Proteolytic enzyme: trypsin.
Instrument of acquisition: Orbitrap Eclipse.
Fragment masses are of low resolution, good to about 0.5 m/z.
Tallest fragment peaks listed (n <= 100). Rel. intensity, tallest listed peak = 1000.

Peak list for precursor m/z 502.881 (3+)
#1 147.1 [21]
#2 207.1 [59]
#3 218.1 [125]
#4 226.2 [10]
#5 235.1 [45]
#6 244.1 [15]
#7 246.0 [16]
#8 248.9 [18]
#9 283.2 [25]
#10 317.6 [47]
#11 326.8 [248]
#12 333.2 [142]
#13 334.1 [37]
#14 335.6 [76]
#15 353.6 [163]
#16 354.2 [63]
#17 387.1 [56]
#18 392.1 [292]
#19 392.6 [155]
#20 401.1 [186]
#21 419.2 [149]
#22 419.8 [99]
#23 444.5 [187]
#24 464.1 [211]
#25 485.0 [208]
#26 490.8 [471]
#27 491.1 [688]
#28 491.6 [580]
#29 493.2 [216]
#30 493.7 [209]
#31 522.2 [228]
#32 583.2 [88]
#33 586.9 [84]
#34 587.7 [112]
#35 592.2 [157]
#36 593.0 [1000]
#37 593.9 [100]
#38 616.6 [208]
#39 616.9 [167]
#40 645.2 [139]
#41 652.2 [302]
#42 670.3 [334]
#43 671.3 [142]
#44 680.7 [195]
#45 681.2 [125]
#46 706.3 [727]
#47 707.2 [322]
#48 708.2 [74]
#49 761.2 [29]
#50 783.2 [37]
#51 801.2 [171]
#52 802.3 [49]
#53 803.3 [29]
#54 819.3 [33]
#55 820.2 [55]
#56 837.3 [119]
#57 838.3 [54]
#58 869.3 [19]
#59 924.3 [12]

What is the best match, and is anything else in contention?
HTAADSSMNQMDAK, 99%

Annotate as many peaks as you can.
y1 +K	147.1
y2 +A	218.1
y3 +D	333.2
y4 +M	464.1
y5 +Q	592.2
y6 +N	706.3
y6^2	353.6
y7 +M	837.3
y7^2	419.2
y8 +S	924.3
b6	583.2
b7 +S	670.3
b7^2	335.6
b8 +M	801.2
b8^2	401.1
b10^2 +NQ	522.2
b11^2 +M	587.7
b12^2 +D	645.2
b13^2 +A	680.7
y7-H2O	819.3
y7-NH3	820.2
b7-H2O^2	326.8
b8-H2O	783.2
b7 isotope	671.3
y6 isotope	707.2
b8 isotope	802.3
y7 isotope	838.3